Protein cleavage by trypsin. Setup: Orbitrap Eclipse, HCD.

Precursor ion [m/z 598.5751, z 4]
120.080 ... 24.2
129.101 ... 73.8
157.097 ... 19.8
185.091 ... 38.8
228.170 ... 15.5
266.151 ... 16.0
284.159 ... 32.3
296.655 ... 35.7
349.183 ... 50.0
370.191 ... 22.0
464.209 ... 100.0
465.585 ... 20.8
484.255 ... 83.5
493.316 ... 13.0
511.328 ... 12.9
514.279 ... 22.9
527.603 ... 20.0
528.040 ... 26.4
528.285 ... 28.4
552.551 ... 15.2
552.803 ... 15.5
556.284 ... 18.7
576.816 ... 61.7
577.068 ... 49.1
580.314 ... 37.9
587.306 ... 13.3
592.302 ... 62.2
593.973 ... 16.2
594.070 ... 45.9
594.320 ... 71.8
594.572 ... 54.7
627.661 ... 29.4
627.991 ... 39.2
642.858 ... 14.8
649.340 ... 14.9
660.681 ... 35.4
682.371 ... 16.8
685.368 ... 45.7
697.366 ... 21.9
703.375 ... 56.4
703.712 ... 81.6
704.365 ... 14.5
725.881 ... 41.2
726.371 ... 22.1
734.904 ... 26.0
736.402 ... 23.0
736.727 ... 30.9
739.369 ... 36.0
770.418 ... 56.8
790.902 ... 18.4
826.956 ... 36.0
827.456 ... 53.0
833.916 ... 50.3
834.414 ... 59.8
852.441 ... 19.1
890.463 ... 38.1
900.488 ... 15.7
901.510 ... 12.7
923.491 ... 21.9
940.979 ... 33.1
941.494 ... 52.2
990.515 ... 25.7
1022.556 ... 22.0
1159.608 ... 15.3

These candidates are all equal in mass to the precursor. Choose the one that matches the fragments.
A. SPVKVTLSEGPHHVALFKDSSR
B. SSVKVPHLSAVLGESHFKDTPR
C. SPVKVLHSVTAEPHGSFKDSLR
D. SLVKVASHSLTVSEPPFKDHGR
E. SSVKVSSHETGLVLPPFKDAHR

A, that is, SPVKVTLSEGPHHVALFKDSSR.

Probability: 98%
Peak identities: y3 +SSR at 349.183; y4 +D at 464.209; y5 +K at 592.302; y5++ at 296.655; y6 +F at 739.369; y6++ at 370.191; y7 +L at 852.441; y8 +A at 923.491; y9 +V at 1022.556; y10 +H at 1159.608; y10++ at 580.314; y12++ +PH at 697.366; y13++ +G at 725.881; y13+++ at 484.255; y15++ +SE at 833.916; y15+++ at 556.284; y16++ +L at 890.463; y16+++ at 593.973; y17++ +T at 940.979; y17+++ at 627.661; y18++ +V at 990.515; y18+++ at 660.681; y19+++ +K at 703.375; y20+++ +V at 736.402; y20++++ at 552.551; y21++++ +P at 576.816; b2 +SP at 185.091; b3 +V at 284.159; b5 +KV at 511.328; b13++ at 685.368; b14++ +V at 734.904; b15++ +A at 770.418; b16++ +L at 826.956; b17++ +F at 900.488; b3-H2O at 266.151; b5-H2O at 493.316; a2 at 157.097; precursor-H2O++++ at 594.070; precursor-NH3++++ at 594.320; int VK at 228.170; imm. F at 120.080; y20++++ iso1 at 552.803; y21++++ iso1 at 577.068; precursor-NH3++++ iso1 at 594.572; y17+++ iso1 at 627.991; y19+++ iso1 at 703.712; b16++ iso1 at 827.456; y15++ iso1 at 834.414